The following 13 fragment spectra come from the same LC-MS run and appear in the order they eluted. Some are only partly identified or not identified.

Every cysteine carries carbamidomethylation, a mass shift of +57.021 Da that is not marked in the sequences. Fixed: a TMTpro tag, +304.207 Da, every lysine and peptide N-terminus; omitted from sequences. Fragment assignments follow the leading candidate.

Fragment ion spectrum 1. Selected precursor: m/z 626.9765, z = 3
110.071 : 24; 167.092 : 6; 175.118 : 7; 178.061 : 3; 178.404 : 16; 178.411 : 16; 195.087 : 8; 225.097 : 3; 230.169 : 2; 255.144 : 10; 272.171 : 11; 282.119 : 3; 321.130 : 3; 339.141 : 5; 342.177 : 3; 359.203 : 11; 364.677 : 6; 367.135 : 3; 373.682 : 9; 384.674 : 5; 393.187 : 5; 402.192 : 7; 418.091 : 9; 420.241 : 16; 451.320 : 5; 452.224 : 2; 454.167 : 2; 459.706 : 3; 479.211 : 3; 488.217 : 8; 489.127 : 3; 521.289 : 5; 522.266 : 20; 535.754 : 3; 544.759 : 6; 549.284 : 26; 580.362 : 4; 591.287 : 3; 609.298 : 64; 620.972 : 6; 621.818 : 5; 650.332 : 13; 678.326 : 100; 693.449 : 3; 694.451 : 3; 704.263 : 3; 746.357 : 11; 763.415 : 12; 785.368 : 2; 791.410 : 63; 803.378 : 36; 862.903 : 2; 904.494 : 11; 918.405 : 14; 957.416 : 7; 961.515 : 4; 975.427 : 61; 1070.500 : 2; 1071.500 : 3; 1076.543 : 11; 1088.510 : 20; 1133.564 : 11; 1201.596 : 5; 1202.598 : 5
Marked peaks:
y1 +R 175.118
y2 +P 272.171
y3 +S 359.203
y4 +Y 522.266
y5 +S 609.298
y6 +H 746.357
y6++ 373.682
y7 +G 803.378
y7++ 402.192
y8 +D 918.405
y8++ 459.706
y9 +G 975.427
y9++ 488.217
y10 +L 1088.510
y10++ 544.759
y11 +L 1201.596
b1 +D 420.241
b2 +E 549.284
b3 +E 678.326
b4 +L 791.410
b5 +L 904.494
b6 +G 961.515
b7 +D 1076.543
b8 +G 1133.564
y2-NH3 255.144
y3-NH3 342.177
y5-H2O 591.287
y6-H2O++ 364.677
y7-H2O 785.368
y7-H2O++ 393.187
y9-H2O 957.416
y9-H2O++ 479.211
y10-H2O 1070.500
y10-H2O++ 535.754
a2 521.289
a3 650.332
a4 763.415
prec-H2O+++ 620.972
internal GH-CO 167.092
internal GH 195.087
internal HS 225.097
internal GHS 282.119
internal GDGH 367.135
immonium H 110.071
y11 M+1 1202.598
Top candidate: DEELLGDGHSYSPR
Match probability: 99%
Next best: -
Calculated monoisotopic mass: 1877.9080 Da; Mass error: -0.2 ppm; Taxon: Homo sapiens; Peptide ends: one end was not made by the enzyme

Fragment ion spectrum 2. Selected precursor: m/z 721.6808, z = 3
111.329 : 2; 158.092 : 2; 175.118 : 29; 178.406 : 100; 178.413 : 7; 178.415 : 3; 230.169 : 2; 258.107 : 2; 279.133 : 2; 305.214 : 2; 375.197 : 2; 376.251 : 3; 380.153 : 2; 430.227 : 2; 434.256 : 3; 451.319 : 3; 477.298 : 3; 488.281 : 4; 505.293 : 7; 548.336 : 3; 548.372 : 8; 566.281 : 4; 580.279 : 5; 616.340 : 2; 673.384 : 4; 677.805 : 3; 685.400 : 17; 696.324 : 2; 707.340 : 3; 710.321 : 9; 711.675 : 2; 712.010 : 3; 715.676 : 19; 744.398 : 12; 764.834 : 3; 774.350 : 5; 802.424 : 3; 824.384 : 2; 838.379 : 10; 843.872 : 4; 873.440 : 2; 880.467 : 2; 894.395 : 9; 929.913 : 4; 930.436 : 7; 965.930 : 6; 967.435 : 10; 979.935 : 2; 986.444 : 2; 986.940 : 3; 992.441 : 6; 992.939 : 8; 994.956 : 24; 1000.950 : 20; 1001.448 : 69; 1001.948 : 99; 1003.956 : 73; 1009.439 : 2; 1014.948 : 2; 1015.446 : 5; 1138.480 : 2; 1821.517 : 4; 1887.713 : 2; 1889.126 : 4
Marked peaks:
y1 +R 175.118
y3 +AE 375.197
y4 +L 488.281
y5 +Q 616.340
y6 +Q 744.398
y7 +E 873.440
y11++ 677.805
y13++ +SS 764.834
y15++ +AS 843.872
y16++ +T 894.395
b1 +A 376.251
b2 +T 477.298
b3 +A 548.336
b7 880.467
y1-NH3 158.092
y9-NH3 1138.480
prec-H2O+++ 715.676
intact tag 305.214
Top candidate: ATASSSAQEMEQQLAER + a sodium ion in place of a proton (+21.982 Da) (site open)
Match probability: 90%
Next best: -
Taxon: Homo sapiens

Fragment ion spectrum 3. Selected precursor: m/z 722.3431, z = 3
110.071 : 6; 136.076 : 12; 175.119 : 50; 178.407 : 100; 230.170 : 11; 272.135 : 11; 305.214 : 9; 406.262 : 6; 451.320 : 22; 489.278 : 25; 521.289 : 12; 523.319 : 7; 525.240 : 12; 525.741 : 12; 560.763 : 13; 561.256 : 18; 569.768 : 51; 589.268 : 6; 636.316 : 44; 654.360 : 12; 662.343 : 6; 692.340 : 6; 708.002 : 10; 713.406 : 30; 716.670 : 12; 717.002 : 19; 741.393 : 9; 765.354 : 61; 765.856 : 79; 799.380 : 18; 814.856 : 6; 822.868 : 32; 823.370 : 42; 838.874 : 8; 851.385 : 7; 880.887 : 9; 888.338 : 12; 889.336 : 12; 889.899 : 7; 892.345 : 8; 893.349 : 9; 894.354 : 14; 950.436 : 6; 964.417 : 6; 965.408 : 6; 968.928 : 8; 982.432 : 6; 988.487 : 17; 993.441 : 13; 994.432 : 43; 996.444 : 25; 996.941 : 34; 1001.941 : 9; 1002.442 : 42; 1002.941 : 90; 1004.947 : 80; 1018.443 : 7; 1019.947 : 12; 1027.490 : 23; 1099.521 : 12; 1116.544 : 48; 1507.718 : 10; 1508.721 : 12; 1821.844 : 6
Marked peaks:
y1 +R 175.119
y4 +TVN 489.278
y8 988.487
y9 +Q 1116.544
y12++ +YLD(+21.98) 765.354
y13++ +D 822.868
b1 +T 406.262
b2 +D 521.289
b3 +D 636.316
b4 +Y 799.380
y2-NH3 272.135
y9-NH3 1099.521
prec-NH3+++ 716.670
immonium Y 136.076
intact tag 305.214
prec-NH3+++ M+1 717.002
y12++ M+1 765.856
y13++ M+1 823.370
Top candidate: TDDYLDQPCLETVNR plus a sodium ion in place of a proton (+21.982 Da), site not determined
Match probability: 90%
Next best: -
Taxon: Homo sapiens

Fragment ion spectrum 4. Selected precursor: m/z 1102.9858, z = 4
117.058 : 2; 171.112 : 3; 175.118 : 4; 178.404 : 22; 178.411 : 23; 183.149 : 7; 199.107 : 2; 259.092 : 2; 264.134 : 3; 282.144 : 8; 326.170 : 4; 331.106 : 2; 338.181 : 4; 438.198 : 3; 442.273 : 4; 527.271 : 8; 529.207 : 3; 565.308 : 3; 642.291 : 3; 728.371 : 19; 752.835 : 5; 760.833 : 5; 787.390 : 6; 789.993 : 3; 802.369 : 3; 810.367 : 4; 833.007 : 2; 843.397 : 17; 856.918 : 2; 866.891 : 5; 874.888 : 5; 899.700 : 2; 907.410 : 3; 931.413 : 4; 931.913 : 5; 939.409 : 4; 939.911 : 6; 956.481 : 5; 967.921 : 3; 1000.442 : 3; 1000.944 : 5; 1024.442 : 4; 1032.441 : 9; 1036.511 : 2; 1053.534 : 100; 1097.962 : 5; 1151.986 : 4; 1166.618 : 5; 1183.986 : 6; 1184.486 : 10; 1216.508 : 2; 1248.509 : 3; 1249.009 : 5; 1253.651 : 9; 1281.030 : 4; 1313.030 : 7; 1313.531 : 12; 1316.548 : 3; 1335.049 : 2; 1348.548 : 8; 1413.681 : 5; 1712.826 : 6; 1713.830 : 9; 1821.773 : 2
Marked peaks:
y1 +R 175.118
y2 +Y 338.181
y4 +NL 565.308
y5 +Y 728.371
y6 +D 843.397
y7 +I 956.481
y8 +P 1053.534
y8++ 527.271
y9 +I 1166.618
y10 +S 1253.651
y11 +C 1413.681
y14 +PTT 1712.826
y14++ 856.918
b1 +H 442.273
b4 +TED 787.390
b10++ 760.833
b11++ +V 810.367
b12++ +E 874.888
b13++ +E 939.409
b14++ +G 967.921
b15++ +E 1032.441
b16++ +M 1097.962
b18++ +GD 1183.986
b19++ +E 1248.509
b20++ +E 1313.030
b21++ +A 1348.548
y8-NH3 1036.511
internal PT-CO 171.112
internal PT 199.107
internal EE 259.092
internal PID 326.170
b13++ M+1 939.911
b18++ M+1 1184.486
b19++ M+1 1249.009
b20++ M+1 1313.531
y14 M+1 1713.830
Top candidate: HTEDREEGM(+15.99)DVEEGEMGDEEAPTTCSIPIDYNLYR picked at isotope +1
Match probability: 98%
Next best: -
Calculated monoisotopic mass: 4406.9062 Da; Taxon: Homo sapiens

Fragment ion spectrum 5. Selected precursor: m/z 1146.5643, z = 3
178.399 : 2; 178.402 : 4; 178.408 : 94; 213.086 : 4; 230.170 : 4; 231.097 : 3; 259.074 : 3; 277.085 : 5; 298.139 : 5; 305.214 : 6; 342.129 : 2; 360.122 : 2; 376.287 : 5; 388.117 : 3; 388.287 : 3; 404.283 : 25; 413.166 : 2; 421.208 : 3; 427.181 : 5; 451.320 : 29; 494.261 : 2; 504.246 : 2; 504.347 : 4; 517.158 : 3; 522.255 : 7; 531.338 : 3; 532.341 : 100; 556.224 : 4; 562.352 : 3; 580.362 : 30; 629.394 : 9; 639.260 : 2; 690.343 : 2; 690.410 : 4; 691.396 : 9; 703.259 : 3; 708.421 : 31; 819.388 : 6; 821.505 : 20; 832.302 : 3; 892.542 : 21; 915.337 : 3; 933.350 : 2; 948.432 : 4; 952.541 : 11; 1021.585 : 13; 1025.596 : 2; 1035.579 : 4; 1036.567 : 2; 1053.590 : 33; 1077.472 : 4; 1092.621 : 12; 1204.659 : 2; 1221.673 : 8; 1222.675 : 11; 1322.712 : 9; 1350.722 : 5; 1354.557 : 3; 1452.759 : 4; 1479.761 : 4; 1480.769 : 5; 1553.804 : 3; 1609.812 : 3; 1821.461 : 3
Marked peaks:
y1 +K 451.320
y2 +E 580.362
y3 +Q 708.421
y4 +L 821.505
y5 +A 892.542
y6 +E 1021.585
y7 +A 1092.621
y9 +TE 1322.712
b1 +V 404.283
b2 +Q 532.341
b3 +P 629.394
b6 +PPE 952.541
b7 +T 1053.590
b9 +PA 1221.673
b10 +E 1350.722
b11 +E 1479.761
y2-H2O 562.352
y3-H2O 690.410
y3-NH3 691.396
b7-H2O 1035.579
b7-NH3 1036.567
b9-NH3 1204.659
a1 376.287
a2 504.347
a7 1025.596
internal ET-H2O 213.086
internal ET 231.097
internal EM(+15.99)-H2O 259.074
internal EM(+15.99) 277.085
internal PAE 298.139
internal PPPE 421.208
internal PAEE 427.181
internal PPPET 522.255
internal PAEEE 556.224
internal PAEEEM(+15.99) 703.259
intact tag 305.214
b9 M+1 1222.675
b11 M+1 1480.769
Top candidate: VQPPPETPAEEEM(+15.99)ETETEAEALQEK picked at isotope +1
Match probability: 99%
Next best: -
Calculated monoisotopic mass: 3435.6736 Da; Taxon: Homo sapiens

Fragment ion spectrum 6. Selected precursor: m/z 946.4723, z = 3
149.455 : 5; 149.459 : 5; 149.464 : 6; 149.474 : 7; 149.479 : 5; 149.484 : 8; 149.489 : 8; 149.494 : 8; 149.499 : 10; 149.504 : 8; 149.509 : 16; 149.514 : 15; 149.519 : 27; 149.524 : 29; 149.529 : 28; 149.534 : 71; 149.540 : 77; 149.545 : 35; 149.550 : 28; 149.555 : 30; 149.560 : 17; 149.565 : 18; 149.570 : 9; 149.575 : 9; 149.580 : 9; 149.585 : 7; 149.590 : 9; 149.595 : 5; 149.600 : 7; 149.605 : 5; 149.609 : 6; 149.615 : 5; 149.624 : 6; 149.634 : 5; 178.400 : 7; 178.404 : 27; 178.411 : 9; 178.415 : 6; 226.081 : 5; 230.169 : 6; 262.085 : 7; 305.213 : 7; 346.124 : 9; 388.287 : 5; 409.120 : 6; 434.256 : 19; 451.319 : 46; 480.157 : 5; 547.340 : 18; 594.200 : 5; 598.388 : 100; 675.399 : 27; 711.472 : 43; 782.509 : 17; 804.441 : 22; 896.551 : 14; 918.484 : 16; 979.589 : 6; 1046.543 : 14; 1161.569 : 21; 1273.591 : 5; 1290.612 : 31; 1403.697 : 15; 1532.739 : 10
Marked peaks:
y1 +K 451.319
y2 +F 598.388
y3 +I 711.472
b1 +E 434.256
b2 +L 547.340
b3 +Q 675.399
b4 +E 804.441
b5 +N 918.484
b6 +Q 1046.543
b7 +D 1161.569
b8 +E 1290.612
b9 +I 1403.697
b10 +E 1532.739
b8-NH3 1273.591
internal MM(+15.99)NS 480.157
intact tag 305.213
Top candidate: ELQENQDEIENMM(+15.99)NSIFK picked at isotope +1
Match probability: 60%
Next best: ELQENQDEIENM(+15.99)MNSIFK picked at isotope +1, probability 40%
Too few site-determining ions to place the modification firmly.
Taxon: Homo sapiens

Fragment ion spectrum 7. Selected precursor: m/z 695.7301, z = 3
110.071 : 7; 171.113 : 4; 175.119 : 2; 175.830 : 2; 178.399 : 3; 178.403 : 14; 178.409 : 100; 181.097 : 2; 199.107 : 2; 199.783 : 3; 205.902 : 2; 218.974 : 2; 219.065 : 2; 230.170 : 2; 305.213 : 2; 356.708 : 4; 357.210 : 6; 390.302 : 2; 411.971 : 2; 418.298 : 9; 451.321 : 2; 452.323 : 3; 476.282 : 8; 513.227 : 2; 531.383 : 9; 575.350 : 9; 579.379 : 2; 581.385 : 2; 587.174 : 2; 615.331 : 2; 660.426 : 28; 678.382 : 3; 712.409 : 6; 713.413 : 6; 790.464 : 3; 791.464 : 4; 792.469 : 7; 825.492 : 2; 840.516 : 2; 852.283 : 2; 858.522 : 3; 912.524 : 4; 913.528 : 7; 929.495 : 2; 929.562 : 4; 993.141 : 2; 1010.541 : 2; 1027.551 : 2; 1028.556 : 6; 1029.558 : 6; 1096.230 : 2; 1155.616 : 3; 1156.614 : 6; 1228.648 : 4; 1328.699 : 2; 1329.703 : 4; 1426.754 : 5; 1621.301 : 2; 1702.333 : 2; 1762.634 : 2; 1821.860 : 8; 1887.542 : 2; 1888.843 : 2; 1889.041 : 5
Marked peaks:
y1 +R 175.119
y4 +SIT 476.282
y5 +V 575.350
y6 +H 712.409
y6++ 356.708
y7 +L 825.492
y8 +S 912.524
y9 +D 1027.551
y10 +Q 1155.616
b1 +L 418.298
b2 +L 531.383
b3 +E 660.426
b5 +PT 858.522
b6 +A 929.562
b5-H2O 840.516
a1 390.302
internal PTAQD 513.227
immonium H 110.071
intact tag 305.213
y6++ M+1 357.210
y6 M+1 713.413
y8 M+1 913.528
y9 M+1 1028.556
y9 M+2 1029.558
y10 M+1 1156.614
Top candidate: LLEPTAQDSLHVSITR picked at isotope +1
Match probability: 99%
Next best: -
Calculated monoisotopic mass: 2083.1598 Da; Taxon: Homo sapiens

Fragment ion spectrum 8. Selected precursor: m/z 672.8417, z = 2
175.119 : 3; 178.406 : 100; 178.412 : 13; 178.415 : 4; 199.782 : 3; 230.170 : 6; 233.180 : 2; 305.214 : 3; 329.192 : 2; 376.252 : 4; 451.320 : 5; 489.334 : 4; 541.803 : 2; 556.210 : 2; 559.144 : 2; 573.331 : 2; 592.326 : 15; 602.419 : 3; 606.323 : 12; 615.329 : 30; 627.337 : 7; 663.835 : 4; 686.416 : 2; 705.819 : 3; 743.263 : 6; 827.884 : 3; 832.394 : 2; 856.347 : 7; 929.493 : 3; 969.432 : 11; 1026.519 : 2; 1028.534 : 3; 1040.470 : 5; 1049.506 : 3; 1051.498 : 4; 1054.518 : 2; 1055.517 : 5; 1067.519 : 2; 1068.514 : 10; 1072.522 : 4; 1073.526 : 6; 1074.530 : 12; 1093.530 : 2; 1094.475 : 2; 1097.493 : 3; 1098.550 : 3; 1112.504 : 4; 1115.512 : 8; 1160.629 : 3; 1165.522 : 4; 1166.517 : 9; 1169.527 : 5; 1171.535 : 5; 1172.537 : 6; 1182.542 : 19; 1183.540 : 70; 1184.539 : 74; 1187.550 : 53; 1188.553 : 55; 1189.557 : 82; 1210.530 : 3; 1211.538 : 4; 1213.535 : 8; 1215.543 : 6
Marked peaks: -
Top candidate: no confident match

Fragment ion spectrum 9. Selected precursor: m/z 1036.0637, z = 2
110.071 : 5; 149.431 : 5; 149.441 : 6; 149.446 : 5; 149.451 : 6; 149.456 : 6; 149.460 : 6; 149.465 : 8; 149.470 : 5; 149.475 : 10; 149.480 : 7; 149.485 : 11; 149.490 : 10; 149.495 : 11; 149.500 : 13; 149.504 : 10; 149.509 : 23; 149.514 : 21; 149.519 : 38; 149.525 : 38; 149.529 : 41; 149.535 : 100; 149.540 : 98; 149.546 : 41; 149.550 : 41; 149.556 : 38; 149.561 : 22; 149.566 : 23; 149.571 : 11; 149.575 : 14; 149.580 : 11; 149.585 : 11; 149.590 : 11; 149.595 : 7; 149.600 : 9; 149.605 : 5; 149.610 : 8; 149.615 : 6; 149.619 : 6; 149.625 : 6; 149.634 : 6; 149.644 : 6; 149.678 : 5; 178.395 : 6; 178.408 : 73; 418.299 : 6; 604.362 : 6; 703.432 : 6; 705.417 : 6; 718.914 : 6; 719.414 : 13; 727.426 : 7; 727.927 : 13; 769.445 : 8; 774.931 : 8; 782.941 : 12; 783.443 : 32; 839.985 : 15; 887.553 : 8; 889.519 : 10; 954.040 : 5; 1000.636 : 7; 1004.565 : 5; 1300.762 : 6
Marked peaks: -
Top candidate: none found

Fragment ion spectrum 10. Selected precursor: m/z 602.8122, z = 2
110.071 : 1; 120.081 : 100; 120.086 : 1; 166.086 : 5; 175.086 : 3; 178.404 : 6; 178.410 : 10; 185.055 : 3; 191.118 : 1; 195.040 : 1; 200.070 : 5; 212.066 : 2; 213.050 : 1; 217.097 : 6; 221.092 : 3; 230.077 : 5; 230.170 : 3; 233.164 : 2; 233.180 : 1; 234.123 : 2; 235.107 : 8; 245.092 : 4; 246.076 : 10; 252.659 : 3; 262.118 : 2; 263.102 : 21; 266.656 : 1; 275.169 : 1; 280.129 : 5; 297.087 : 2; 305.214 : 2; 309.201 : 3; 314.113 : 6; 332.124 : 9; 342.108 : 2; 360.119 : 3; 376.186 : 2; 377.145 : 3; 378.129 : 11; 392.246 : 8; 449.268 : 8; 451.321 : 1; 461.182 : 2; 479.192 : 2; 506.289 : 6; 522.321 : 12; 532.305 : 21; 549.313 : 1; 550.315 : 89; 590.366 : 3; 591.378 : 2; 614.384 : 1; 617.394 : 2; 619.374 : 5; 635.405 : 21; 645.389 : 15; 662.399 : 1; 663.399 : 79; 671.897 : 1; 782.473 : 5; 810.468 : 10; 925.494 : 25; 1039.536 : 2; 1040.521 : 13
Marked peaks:
y1 +F 166.086
y2 +N 280.129
b1 +S 392.246
b2 +G 449.268
b3 +T 550.315
b4 +I 663.399
b5 +F 810.468
b6 +D 925.494
b7 +N 1039.536
y2-H2O 262.118
y2-NH3 263.102
y3-H2O 377.145
y3-NH3 378.129
b3-H2O 532.305
b4-H2O 645.389
a3 522.321
a4 635.405
a5 782.473
internal DN 230.077
internal IFD 376.186
immonium F 120.081
intact tag 305.214
Top candidate: SGTIFDNF
Match probability: 99%
Next best: -
Calculated monoisotopic mass: 1203.6096 Da; Mass error: +0.2 ppm; Peptide ends: one end was not made by the enzyme

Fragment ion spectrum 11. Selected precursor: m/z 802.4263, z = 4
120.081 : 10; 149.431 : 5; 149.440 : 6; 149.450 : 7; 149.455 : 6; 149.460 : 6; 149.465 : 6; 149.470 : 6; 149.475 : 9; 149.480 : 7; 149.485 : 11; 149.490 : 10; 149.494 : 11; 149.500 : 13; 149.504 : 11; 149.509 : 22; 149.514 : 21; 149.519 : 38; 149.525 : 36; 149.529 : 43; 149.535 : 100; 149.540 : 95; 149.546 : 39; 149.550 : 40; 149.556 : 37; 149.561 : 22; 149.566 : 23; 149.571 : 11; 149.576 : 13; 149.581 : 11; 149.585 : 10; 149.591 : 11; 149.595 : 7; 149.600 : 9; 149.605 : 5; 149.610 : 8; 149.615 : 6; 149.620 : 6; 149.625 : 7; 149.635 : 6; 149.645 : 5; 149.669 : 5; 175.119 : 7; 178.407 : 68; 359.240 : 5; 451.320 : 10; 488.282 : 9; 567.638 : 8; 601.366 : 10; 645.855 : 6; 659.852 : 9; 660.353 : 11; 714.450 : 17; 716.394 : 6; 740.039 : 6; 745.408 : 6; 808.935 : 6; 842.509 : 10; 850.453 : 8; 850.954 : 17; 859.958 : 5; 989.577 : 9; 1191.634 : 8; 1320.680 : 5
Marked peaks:
y1 +R 175.119
y3 +IA 359.240
y4 +E 488.282
y5 +L 601.366
y6 +L 714.450
y7 +Q 842.509
y8 +F 989.577
y10 +SD 1191.634
y11 +E 1320.680
b8++ 659.852
b9++ +I 716.394
b11++ +GQ 808.935
b12-H2O++ 850.453
immonium F 120.081
b8++ M+1 660.353
b12-H2O++ M+1 850.954
Top candidate: IVEFHHNHIGQTPAESDFQLLEIAR picked at isotope +1
Match probability: 90%
Next best: -
Calculated monoisotopic mass: 3204.6641 Da; Taxon: Homo sapiens

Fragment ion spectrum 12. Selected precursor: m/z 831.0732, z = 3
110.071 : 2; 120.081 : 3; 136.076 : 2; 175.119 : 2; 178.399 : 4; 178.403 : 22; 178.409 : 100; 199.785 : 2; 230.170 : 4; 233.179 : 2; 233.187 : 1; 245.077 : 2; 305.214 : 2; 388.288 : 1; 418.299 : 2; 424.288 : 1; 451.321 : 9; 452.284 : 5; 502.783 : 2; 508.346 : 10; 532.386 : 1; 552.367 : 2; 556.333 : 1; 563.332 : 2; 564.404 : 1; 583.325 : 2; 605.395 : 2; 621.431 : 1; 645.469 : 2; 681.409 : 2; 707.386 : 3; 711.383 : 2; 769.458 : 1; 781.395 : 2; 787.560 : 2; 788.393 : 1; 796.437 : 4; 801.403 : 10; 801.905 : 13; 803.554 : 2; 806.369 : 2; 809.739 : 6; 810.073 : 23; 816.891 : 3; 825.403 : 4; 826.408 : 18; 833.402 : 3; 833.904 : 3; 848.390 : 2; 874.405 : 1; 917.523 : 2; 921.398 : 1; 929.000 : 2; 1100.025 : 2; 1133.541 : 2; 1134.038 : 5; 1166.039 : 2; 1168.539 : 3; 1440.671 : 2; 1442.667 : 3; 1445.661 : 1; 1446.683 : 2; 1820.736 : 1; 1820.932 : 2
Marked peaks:
y1 +K 451.321
y2 +T 552.367
y3 +E 681.409
y4 +D 796.437
y11++ 833.402
b1 +F 452.284
b2 +M 583.325
b3 +Q 711.383
b4 +D 826.408
y11-CH4SO++ 801.403
b9-NH3 1442.667
a1 424.288
prec-CH4SO+++ 809.739
prec-NH3+++ 825.403
immonium F 120.081
intact tag 305.214
y11-CH4SO++ M+1 801.905
y11++ M+1 833.904
Top candidate: FMQDPM(+15.99)EIFVDDETK and a sodium ion in place of a proton (+21.982 Da), position not fixed by the fragments
Match probability: 90%
Next best: -
Taxon: Homo sapiens

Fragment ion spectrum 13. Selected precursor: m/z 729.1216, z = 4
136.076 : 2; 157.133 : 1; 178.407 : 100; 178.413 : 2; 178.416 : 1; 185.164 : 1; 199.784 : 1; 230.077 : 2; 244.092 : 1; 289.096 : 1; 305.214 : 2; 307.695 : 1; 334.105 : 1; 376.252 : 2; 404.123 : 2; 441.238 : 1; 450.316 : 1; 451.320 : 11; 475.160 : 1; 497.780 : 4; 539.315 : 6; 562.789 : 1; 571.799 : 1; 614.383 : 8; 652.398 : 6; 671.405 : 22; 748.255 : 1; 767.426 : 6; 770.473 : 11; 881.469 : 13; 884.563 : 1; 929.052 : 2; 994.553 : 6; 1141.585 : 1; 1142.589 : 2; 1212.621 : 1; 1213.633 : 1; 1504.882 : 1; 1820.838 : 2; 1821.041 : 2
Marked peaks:
y1 +K 451.320
y2 +Y 614.383
y2++ 307.695
y3 +G 671.405
y4 +V 770.473
b1 +A 376.252
b2 +Y 539.315
b3 +I 652.398
b4 +D 767.426
b5 +N 881.469
b6 +L 994.553
b7 +M(+15.99) 1141.585
b8 +A 1212.621
internal DN 230.077
internal QD 244.092
internal CQ 289.096
internal M(+15.99)AD 334.105
internal CQD 404.123
internal CQDA 475.160
immonium Y 136.076
intact tag 305.214
b8 M+1 1213.633
Top candidate: AYIDNLM(+15.99)ADGTCQDAAIVGYK
Match probability: 99%
Next best: -
Calculated monoisotopic mass: 2912.4545 Da; Mass error: +0.9 ppm; Taxon: Homo sapiens; Peptide ends: one end was not made by the enzyme

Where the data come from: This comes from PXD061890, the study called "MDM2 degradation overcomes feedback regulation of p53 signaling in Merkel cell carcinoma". organism=Homo sapiens. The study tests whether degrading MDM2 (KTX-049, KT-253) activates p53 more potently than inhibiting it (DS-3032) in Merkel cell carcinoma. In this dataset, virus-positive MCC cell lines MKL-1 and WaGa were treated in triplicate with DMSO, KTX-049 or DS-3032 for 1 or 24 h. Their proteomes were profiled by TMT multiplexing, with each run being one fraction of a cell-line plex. Proteins were proteolysed with trypsin. MS instrument: Orbitrap Fusion Lumos | fragmentation: HCD.